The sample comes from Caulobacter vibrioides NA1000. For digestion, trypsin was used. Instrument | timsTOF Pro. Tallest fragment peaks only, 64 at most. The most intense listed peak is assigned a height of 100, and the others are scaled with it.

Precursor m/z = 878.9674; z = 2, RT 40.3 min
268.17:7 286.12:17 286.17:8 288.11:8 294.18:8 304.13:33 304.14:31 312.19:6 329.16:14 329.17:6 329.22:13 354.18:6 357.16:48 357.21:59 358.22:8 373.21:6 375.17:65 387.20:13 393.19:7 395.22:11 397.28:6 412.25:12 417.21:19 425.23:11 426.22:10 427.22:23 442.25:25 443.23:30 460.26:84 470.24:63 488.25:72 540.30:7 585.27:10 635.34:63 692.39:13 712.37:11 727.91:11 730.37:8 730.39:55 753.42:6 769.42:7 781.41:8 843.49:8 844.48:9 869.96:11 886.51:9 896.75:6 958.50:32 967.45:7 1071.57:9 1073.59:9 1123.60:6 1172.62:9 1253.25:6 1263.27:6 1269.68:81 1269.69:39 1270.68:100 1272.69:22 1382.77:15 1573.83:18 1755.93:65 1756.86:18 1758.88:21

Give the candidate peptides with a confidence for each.
#1 MATALPTIDIPHTTFK (99%)

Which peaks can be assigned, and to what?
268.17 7 TAL-H2O internal
286.12 17 none
286.17 8 TAL internal
288.11 8 none
294.18 8 y2
304.13 33 b3
304.14 31 none
312.19 6 LPT internal
329.16 14 none
329.17 6 none
329.22 13 none
354.18 6 none
357.16 48 b4-H2O
357.21 59 ATAL internal
358.22 8 none
373.21 6 none
375.17 65 b4
387.20 13 none
393.19 7 none
395.22 11 y3
397.28 6 none
412.25 12 none
417.21 19 none
425.23 11 none
426.22 10 none
427.22 23 PTID internal
442.25 25 none
443.23 30 none
460.26 84 a5
470.24 63 b5-H2O
488.25 72 b5
540.30 7 PTIDI internal
585.27 10 none
635.34 63 y11++
692.39 13 none
712.37 11 y6-H2O
727.91 11 none
730.37 8 none
730.39 55 y6
753.42 6 none
769.42 7 y14-NH3++
781.41 8 b8-H2O
843.49 8 none
844.48 9 none
869.96 11 precursor-H2O++
886.51 9 none
896.75 6 none
958.50 32 y8
967.45 7 none
1071.57 9 y9
1073.59 9 none
1123.60 6 none
1172.62 9 y10
1253.25 6 none
1263.27 6 none
1269.68 81 y11
1269.69 39 none
1270.68 100 y11 13C
1272.69 22 none
1382.77 15 y12
1573.83 18 none
1755.93 65 none
1756.86 18 none
1758.88 21 none

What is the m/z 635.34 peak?
Peak at m/z 635.34, assigned y11++: the last 11 residues (PTIDIPHTTFK), charge 2+.

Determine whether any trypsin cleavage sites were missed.
Missed cleavages: none.